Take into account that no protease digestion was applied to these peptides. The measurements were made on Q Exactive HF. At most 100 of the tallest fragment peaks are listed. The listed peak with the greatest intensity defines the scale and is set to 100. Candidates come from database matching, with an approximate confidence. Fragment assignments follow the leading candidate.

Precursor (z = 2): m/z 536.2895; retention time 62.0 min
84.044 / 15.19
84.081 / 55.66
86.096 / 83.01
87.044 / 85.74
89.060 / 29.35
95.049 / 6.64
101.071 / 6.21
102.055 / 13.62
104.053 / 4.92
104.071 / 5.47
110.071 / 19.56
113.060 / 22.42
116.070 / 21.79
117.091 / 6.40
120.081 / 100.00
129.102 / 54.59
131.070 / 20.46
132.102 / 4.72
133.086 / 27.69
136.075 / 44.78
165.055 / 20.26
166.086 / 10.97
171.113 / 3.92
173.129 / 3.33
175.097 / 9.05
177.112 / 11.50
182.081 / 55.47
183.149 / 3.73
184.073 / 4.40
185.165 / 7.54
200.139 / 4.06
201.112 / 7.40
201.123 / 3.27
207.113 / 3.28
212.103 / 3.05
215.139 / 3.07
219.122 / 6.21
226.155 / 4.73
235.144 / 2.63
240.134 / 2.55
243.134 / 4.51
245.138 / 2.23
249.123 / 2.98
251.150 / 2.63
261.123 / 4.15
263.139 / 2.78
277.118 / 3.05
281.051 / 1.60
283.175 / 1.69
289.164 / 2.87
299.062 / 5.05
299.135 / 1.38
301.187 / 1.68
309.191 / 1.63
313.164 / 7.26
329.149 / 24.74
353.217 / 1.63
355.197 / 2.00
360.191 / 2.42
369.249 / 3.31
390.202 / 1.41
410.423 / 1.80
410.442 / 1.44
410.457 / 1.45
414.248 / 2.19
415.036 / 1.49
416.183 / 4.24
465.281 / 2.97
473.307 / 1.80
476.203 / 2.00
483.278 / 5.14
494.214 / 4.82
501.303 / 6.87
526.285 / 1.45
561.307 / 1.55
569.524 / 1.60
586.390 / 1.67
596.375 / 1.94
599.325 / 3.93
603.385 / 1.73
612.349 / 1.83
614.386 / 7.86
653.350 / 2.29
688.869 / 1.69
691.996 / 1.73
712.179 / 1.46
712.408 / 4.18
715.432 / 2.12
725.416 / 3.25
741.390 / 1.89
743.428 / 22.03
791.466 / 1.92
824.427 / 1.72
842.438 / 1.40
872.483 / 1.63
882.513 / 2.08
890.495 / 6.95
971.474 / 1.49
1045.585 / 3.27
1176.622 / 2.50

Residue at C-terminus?
Tyrosine (Y).

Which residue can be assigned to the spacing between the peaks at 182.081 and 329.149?
Gap: 147.068 | Match: phenylalanine (F) | Residue mass: 147.068

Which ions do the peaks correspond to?
182.081  y1
329.149  y2
200.139  b2
301.187  b3
501.303  b5
614.386  b6
743.428  b7
890.495  b8
283.175  b3-18
596.375  b6-18
725.416  b7-18
872.483  b8-18
473.307  a5
586.390  a6
715.432  a7
390.202  LEF internal
84.044  E-18 immonium
84.081  K-17 immonium
86.096  L/I immonium
102.055  E immonium
120.081  F immonium
136.075  Y immonium

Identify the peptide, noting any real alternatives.
KATSILEFY (firm)

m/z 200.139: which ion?
m/z: 200.139 | Ion: b2 | Description: the first 2 residues (KA), charge 1+

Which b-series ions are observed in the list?
b2, b3, b5, b6, b7 and b8.

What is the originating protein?
Large ribosomal subunit protein uL3m (MRPL3, P09001, Homo sapiens), residues 157 to 165.